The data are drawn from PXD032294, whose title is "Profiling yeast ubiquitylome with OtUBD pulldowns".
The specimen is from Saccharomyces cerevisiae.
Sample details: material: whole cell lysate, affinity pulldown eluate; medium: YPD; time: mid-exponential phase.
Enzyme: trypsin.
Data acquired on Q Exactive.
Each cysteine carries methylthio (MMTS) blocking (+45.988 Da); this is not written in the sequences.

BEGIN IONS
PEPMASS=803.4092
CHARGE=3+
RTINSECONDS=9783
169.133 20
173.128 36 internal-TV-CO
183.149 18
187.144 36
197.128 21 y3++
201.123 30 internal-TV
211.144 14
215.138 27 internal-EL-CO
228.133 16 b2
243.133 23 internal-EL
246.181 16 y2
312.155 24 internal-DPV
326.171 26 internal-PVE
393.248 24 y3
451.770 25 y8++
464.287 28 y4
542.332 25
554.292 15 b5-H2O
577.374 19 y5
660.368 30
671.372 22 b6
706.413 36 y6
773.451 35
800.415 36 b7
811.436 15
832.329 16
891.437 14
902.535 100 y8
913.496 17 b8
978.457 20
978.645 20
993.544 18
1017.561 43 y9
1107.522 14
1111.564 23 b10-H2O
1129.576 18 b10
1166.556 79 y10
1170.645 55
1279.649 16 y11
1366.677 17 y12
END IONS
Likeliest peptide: INKDTVELESLCDPVEIAFVK, 99%
Modified residues: only the fixed ones | Calculated mass: 2407.2015 Da | Mass error: +1.8 ppm | Bonds covered: 14 of 20 | Taxon: Saccharomyces cerevisiae | Order taken from the database: I1-N2, K3-V6, P14-V15, V20-K21